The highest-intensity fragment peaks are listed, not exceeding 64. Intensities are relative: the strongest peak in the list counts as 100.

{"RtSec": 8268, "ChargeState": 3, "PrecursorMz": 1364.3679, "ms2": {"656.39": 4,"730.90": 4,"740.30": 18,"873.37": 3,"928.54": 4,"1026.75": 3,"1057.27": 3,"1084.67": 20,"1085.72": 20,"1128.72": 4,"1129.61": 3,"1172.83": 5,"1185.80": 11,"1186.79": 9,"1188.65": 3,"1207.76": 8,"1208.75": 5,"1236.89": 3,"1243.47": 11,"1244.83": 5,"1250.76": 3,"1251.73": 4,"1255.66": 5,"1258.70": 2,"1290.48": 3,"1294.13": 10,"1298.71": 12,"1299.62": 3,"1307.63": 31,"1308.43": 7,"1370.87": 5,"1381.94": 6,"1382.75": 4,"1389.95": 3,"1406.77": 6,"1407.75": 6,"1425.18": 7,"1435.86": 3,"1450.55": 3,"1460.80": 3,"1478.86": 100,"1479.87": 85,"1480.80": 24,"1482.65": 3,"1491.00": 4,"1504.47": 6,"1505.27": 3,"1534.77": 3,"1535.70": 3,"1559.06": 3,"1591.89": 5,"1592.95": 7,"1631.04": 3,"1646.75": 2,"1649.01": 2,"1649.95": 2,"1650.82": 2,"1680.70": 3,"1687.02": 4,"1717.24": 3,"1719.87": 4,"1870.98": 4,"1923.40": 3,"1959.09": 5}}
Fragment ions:
* 1084.67 = y10
* 1185.80 = y11 +T
* 1381.94 = y13 +PV
* 1478.86 = y14 +P
* 740.30 = y14^2
* 1591.89 = y15 +L
* 656.39 = b7
* 928.54 = b10 +SGK
* 1128.72 = b12 +AE
* 1243.47 = b13 +D
* 1406.77 = b14 +Y
* 1534.77 = b15 +K
* 1250.76 = b23^2
* 1307.63 = b24^2 +L
* 1504.47 = b28^2
* 1959.09 = b37^2
* 1460.80 = y14-H2O
* 1129.61 = b12 isotope
* 1186.79 = y11 isotope
* 1382.75 = y13 isotope
* 1407.75 = b14 isotope
* 1479.87 = y14 isotope
* 1535.70 = b15 isotope
What it could be:
1. AVVAAEDSGKAEDYKISFNDIEFLPPVTPPNNVIAFGR [90%]
PTMs: none
Molecular formula: C186H284N46O58
Matched intensity: 63%
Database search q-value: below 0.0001
Protein: Uncharacterized protein SAV0968 (SAV0968, Q99VC2)
Position in protein: 63-100
Observed mass: 4090.082 Da

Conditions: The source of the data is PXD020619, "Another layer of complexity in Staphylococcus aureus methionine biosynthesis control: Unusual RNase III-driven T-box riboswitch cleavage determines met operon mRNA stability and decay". The sample was sourced from Staphylococcus aureus subsp. aureus str. Newman. Conditions of this sample: strain: Newman; material: cells; medium: chemically defined medium without methionine; treatment: methionine addition after methionine deprivation; dose: 10 mM methionine; time: 240 min after methionine addition; method: Orbitrap Elite, label-free. Digestion protease: trypsin. The spectra were recorded with CID fragmentation. Fragment masses are of low resolution, good to about 0.5 m/z.